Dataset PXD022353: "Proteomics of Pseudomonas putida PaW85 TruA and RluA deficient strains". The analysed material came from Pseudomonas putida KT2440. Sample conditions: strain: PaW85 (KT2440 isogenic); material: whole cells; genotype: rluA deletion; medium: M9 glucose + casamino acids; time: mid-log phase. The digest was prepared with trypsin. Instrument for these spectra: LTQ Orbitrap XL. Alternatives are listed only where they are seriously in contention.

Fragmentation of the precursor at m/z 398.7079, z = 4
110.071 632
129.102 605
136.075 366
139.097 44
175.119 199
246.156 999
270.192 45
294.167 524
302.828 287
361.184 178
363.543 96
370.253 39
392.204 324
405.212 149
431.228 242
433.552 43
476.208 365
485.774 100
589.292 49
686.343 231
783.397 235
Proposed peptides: {"RHHYSKPPLDDAR": "99%"}
Modified residues: none
Molecular formula: C69H106N24O20
Calculated mass: 1590.8015 Da
Backbone bonds with an ion: 9 of 12
Organism: Pseudomonas putida
Residues whose order the peaks leave open: R1-H2, Y4-K6
Annotated peaks:
  110.071 imm H
  136.075 imm Y
  175.119 y1
  246.156 y2
  294.167 b2
  302.828 b7+++
  361.184 y3
  392.204 y7++
  405.212 b6++
  431.228 b3
  433.552 y11+++
  476.208 y4
  589.292 y5
  686.343 y6
  783.397 y7